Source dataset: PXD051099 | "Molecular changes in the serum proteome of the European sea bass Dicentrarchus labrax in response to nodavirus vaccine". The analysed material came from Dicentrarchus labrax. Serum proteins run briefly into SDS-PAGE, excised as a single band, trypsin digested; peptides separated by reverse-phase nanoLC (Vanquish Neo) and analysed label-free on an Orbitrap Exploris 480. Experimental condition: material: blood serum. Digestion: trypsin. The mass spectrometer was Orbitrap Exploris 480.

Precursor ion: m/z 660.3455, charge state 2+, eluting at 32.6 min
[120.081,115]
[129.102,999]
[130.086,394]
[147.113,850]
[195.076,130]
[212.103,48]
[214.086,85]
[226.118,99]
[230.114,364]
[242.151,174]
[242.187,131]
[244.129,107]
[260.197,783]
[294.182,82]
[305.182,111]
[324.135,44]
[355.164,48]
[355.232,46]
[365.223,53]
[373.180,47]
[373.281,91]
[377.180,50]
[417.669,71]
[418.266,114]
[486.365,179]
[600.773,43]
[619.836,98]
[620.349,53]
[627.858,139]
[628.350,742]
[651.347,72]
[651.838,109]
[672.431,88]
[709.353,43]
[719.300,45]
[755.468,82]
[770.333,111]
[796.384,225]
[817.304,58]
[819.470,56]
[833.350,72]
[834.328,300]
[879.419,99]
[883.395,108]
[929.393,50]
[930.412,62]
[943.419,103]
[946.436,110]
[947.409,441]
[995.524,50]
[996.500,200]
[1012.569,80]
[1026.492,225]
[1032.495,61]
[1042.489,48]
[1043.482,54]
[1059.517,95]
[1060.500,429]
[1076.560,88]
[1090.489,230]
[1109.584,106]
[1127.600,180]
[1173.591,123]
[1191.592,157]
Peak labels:
| m/z | ion |
|---|---|
| 147.113 | y1+ +K |
| 260.197 | y2+ +L |
| 373.281 | y3+ +I |
| 486.365 | y4+ +L |
| 672.431 | y6+ +AD |
| 819.470 | y7+ +M(+15.99) |
| 1076.560 | y9+ +Q(+0.98)Q |
| 1191.592 | y10+ +D |
| 244.129 | b2+ +KD |
| 719.300 | b6+ |
| 834.328 | b7+ +D |
| 417.669 | b7++ |
| 947.409 | b8+ +L |
| 1060.500 | b9+ +I |
| 1173.591 | b10+ +L |
| 129.102 | y1-H2O+ |
| 130.086 | y1-NH3+ |
| 242.187 | y2-H2O+ |
| 755.468 | y7-CH4SO+ |
| 1012.569 | y9-CH4SO+ |
| 1127.600 | y10-CH4SO+ |
| 226.118 | b2-H2O+ |
| 355.164 | b3-H2O+ |
| 770.333 | b7-CH4SO+ |
| 817.304 | b7-NH3+ |
| 929.393 | b8-H2O+ |
| 996.500 | b9-CH4SO+ |
| 1042.489 | b9-H2O+ |
| 1043.482 | b9-NH3+ |
| 1109.584 | b10-CH4SO+ |
| 628.350 | prec-CH4SO++ |
| 651.347 | prec-H2O++ |
| 651.838 | prec-NH3++ |
Candidates: {"KDQ(+0.98)QM(+15.99)ADLILK": 0.75, "KDQQ(+0.98)M(+15.99)ADLILK": 0.25}
The doubt is over which residue is modified.